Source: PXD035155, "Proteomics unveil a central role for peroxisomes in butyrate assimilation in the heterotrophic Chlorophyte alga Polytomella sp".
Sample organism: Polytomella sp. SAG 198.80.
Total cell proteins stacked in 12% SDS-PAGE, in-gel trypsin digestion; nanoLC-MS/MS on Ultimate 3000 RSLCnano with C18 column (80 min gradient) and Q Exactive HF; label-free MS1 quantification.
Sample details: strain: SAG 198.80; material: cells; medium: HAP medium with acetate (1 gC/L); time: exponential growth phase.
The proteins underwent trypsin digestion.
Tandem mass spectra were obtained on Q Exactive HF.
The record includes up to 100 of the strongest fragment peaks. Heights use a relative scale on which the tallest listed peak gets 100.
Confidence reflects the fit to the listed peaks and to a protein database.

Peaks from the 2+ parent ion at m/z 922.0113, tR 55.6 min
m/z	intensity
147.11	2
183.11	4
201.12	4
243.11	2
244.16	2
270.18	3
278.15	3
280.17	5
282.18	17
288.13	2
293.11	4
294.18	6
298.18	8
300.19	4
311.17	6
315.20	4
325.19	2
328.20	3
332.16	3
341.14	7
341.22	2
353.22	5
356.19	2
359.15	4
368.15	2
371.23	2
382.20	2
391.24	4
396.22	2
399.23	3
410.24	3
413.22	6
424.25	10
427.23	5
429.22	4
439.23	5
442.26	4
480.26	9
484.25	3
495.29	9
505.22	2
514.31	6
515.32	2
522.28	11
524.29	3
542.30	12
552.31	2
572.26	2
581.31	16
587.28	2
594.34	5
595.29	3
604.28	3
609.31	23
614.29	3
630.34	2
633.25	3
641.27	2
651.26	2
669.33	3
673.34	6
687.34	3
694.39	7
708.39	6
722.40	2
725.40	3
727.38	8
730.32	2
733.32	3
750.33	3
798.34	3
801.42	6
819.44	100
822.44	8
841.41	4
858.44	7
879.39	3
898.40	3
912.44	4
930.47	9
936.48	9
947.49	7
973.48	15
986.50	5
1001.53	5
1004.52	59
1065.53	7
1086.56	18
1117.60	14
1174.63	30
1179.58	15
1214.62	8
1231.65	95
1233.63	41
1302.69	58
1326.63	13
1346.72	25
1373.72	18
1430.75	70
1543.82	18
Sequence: VTVLGAAGGIGQPLSMLMK
Confidence in the match: 0.99
Modifications: none | Elemental formula: C81H143N21O23S2 | Error: -1.4 ppm | Bonds covered: 17 of 18 | Protein match: Malate dehydrogenase (PPAR00522_LOCUS17819, A0A6U0Y689) | Observed mass: 1842.008 Da | Stretches of unproven order: V1-T2
Fragment annotation: 147.11 -> y1, 183.11 -> b2-H2O, 201.12 -> b2, 270.18 -> int(VLG), 278.15 -> y2, 280.17 -> int(PLS-H2O), 282.18 -> b3-H2O, 298.18 -> int(PLS), 300.19 -> b3, 332.16 -> int(LSM), 341.22 -> int(VLGA), 356.19 -> int(GIGQ), 371.23 -> int(TVLG), 391.24 -> y3, 396.22 -> int(IGQP), 429.22 -> int(PLSM), 522.28 -> y4, 542.30 -> int(PLSML), 609.31 -> y5, 673.34 -> int(PLSMLM), 722.40 -> y6, 801.42 -> y7-H2O, 819.44 -> y7, 930.47 -> y8-NH3, 947.49 -> y8, 986.50 -> y9-H2O, 1004.52 -> y9, 1117.60 -> y10, 1174.63 -> y11, 1214.62 -> y12-NH3, 1231.65 -> y12, 1302.69 -> y13, 1373.72 -> y14, 1430.75 -> y15, 1543.82 -> y16
Probable co-eluting peptide: VDGSVYEFPVNQTFNENQITWFK, 3+, precursor 921.44. Ions: 294.18 -> y2, 359.15 -> b4, 480.26 -> y3, 581.31 -> y4, 694.39 -> y5, 750.33 -> b7, 822.44 -> y6, 1179.58 -> y9